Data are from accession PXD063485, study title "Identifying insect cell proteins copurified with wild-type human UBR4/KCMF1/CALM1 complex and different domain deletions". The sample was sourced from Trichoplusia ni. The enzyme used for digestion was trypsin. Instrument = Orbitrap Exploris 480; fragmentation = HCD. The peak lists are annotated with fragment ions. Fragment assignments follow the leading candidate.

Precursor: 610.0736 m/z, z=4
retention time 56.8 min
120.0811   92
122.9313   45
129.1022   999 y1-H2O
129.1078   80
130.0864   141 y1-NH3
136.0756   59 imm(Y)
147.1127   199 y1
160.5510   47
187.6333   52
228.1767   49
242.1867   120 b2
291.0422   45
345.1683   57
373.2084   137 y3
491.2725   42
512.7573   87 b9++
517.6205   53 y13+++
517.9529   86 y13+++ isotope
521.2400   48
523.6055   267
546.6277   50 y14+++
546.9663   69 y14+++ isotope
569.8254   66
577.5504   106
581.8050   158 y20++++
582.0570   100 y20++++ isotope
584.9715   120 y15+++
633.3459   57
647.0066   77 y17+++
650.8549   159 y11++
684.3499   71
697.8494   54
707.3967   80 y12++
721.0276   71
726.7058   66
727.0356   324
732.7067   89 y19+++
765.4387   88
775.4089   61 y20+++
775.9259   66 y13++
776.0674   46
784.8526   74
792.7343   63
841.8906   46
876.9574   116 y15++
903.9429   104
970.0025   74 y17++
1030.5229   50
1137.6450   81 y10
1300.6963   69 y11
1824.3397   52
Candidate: IKQESVN(deam)SHIYPAIRNVNPEK
Estimated probability: 0.95
Formula: C107H173N31O34; Error: -4.4 ppm; Cleavages seen: 11 of 20; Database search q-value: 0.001; Source protein: Uncharacterized protein LOC113496134 (LOC113496134, A0A7E5VRY9)